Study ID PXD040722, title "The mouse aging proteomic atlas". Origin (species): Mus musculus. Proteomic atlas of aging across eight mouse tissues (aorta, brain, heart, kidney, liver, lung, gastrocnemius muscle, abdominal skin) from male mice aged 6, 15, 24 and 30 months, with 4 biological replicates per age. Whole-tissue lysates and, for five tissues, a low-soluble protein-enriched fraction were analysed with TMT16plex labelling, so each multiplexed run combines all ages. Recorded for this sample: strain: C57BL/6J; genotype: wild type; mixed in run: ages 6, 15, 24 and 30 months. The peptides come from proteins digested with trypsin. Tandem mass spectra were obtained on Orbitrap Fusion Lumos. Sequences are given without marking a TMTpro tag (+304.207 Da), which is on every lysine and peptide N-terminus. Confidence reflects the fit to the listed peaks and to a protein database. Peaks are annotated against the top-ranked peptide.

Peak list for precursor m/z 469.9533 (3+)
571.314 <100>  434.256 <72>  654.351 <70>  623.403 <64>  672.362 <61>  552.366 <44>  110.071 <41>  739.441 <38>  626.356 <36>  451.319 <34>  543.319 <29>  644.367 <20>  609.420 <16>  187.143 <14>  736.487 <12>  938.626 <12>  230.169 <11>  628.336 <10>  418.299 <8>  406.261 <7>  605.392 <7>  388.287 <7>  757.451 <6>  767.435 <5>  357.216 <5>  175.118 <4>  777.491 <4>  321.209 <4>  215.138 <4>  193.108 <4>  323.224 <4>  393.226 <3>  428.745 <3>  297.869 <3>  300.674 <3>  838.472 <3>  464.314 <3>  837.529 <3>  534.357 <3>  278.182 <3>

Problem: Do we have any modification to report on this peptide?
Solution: No reportable modification.

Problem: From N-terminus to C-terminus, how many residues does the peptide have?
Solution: The peptide has 7 residues.

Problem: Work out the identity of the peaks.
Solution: 110.071 is Imm-H, 187.143 is internal TI-CO, 215.138 is internal TI, 393.226 is b4++, 406.261 is a1, 428.745 is b5++, 434.256 is b1, 451.319 is y1, 534.357 is y2-H2O, 543.319 is a2, 552.366 is y2, 571.314 is b2, 605.392 is y3-H2O, 623.403 is y3, 644.367 is a3, 654.351 is b3-H2O, 672.362 is b3, 736.487 is y4, 767.435 is b4-H2O, 837.529 is y5, 838.472 is b5-H2O

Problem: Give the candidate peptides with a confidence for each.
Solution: EHTIATK [0.99]

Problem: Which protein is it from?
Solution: Brefeldin A-inhibited guanine nucleotide-exchange protein 2 (Arfgef2, A2A5R2), residues 841 to 847.

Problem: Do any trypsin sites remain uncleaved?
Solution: None.

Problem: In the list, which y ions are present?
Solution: y1, y2, y3, y4 and y5.